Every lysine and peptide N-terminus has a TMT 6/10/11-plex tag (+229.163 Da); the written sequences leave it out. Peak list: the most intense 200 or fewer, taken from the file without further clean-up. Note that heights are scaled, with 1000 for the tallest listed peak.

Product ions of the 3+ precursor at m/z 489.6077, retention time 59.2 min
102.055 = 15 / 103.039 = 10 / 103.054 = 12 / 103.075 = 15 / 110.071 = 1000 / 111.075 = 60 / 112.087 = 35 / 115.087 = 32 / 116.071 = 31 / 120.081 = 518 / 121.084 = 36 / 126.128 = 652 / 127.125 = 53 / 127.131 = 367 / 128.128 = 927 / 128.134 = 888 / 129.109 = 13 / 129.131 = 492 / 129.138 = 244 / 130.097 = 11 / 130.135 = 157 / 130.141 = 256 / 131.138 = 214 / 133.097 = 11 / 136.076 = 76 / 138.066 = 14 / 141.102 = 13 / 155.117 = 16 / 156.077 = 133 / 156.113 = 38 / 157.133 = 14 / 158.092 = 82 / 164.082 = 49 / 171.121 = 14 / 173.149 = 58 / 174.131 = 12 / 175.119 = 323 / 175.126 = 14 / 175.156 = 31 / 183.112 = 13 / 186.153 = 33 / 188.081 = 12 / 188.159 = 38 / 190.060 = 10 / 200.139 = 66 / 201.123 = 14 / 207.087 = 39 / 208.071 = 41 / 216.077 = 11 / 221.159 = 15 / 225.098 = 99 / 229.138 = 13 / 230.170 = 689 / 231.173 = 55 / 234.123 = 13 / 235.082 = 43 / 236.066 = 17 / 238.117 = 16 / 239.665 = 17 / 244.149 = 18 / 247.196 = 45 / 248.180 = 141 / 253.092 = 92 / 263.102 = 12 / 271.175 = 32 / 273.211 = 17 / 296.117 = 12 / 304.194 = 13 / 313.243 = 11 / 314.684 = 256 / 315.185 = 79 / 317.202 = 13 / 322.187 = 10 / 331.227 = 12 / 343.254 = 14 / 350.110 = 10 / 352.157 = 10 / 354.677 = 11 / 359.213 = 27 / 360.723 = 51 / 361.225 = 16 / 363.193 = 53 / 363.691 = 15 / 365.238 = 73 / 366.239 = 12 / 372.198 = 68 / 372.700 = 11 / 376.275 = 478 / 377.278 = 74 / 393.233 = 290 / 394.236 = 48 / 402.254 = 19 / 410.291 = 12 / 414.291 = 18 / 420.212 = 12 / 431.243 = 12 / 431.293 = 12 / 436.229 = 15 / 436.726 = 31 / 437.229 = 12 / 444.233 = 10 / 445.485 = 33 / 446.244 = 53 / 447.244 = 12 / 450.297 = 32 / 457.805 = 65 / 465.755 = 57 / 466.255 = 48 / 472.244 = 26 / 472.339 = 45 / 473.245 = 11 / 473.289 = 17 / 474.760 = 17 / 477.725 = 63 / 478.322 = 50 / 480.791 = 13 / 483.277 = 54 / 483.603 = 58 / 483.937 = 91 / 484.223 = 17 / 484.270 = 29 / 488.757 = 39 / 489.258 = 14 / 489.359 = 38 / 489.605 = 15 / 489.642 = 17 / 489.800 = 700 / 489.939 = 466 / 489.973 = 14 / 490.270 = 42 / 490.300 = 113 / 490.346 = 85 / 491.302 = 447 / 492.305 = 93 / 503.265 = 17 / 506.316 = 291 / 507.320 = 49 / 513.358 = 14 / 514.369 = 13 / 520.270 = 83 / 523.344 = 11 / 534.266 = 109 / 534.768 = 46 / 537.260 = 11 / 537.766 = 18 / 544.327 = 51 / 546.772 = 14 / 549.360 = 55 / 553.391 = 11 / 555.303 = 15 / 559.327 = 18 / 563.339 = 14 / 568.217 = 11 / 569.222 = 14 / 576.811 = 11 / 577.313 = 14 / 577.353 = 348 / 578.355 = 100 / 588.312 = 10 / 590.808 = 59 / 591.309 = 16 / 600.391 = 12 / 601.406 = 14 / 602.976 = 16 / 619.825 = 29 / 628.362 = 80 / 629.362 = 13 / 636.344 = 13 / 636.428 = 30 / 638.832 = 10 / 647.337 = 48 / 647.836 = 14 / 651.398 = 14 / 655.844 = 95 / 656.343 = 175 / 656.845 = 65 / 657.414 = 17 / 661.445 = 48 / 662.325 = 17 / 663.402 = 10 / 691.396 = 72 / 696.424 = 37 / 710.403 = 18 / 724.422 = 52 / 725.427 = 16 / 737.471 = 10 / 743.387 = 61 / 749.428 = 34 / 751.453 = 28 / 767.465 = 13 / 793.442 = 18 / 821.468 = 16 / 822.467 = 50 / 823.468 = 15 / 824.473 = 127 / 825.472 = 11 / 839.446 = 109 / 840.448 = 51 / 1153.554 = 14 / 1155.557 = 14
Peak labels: 376.275 y1 | 491.302 y2 | 628.362 y3 | 314.684 y3++ | 743.387 y4 | 372.198 y4++ | 393.233 b1 | 506.316 b2 | 577.353 b3 | 724.422 b4 | 839.446 b5 | 473.289 y2-H2O | 537.260 b7-H2O++ | 365.238 a1 | 478.322 a2 | 549.360 a3 | 696.424 a4 | 483.603 precursor-H2O+++ | 489.605 precursor+++ | 225.098 int. N[Deamidated]H-CO | 253.092 int. N[Deamidated]H | 263.102 int. FN[Deamidated] | 110.071 Imm-H | 120.081 Imm-F | 136.076 Imm-Y | 230.170 tag ion | 126.128 reporter | 127.125 reporter | 127.131 reporter | 128.128 reporter | 128.134 reporter | 129.131 reporter | 129.138 reporter | 130.135 reporter | 130.141 reporter | 131.138 reporter | 111.075 Imm-H 13C | 121.084 Imm-F 13C | 231.173 tag ion 13C | 315.185 y3++ 13C | 366.239 a1 13C | 372.700 y4++ 13C | 377.278 y1 13C | 394.236 b1 13C | 483.937 precursor-H2O+++ 13C | 484.270 precursor-H2O+++ 13C2 | 492.305 y2 13C | 507.320 b2 13C | 578.355 b3 13C | 629.362 y3 13C | 725.427 b4 13C | 840.448 b5 13C
Assignment: YIAFN[Deamidated]HN[Deamidated]K
Est. probability: 99%
Precursor mass error: +2.8 ppm
Cleavages seen: 7 of 7
Organism: Plasmodium falciparum
Neutral mass: 1465.801 Da
Order not fixed by the main ion series: none

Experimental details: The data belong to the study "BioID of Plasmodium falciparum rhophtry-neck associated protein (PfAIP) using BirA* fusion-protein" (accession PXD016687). Organism of origin: Plasmodium falciparum. Conditions of this sample: material: schizont-infected erythrocytes; genotype: PfAIP-2xFKBP-GFP with mCherry-FRB-BirA* ligase; extract: streptavidin enrichment of biotinylated proteins; method: TMT labelling, nanoLC-MS/MS Q Exactive Plus, positive DDA; mixed samples: rapalog-treated and untreated. enzyme=trypsin.